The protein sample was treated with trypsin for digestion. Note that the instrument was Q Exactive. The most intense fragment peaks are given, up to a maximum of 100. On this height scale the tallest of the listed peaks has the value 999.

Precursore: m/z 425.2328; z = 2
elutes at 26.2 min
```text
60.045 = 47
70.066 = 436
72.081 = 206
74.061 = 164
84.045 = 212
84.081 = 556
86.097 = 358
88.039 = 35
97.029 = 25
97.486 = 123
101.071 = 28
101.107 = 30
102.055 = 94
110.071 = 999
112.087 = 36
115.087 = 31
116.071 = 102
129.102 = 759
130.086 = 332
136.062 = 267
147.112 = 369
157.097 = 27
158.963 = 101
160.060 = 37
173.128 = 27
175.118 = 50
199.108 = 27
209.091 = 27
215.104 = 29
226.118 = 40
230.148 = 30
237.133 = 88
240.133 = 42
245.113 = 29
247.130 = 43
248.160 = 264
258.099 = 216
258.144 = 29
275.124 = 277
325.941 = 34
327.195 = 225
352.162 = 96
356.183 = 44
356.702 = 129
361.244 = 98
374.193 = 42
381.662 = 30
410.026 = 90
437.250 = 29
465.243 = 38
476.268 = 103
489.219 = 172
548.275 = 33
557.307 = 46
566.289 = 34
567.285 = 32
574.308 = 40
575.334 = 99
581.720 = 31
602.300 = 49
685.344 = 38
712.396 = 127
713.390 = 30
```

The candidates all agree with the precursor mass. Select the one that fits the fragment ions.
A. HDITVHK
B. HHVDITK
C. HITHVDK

Candidate B. Matching b and y ions: 4 for A, 12 for B and 3 for C.

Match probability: 99%
Assignments:
72.08 immonium V
74.06 immonium T
84.08 immonium K-NH3
86.10 immonium L/I
88.04 immonium D
101.11 immonium K
110.07 immonium H
129.10 y1-H2O
130.09 y1-NH3
147.11 y1
215.10 int. VD
230.15 y2-H2O
237.13 int. HV
245.11 b4^2
247.13 a2
248.16 y2
275.12 b2
352.16 int. HVD
356.18 b3-H2O
356.70 y6^2
361.24 y3
374.19 b3
465.24 int. HVDI
476.27 y4
489.22 b4
574.31 a5
575.33 y5
602.30 b5
685.34 b6-H2O
712.40 y6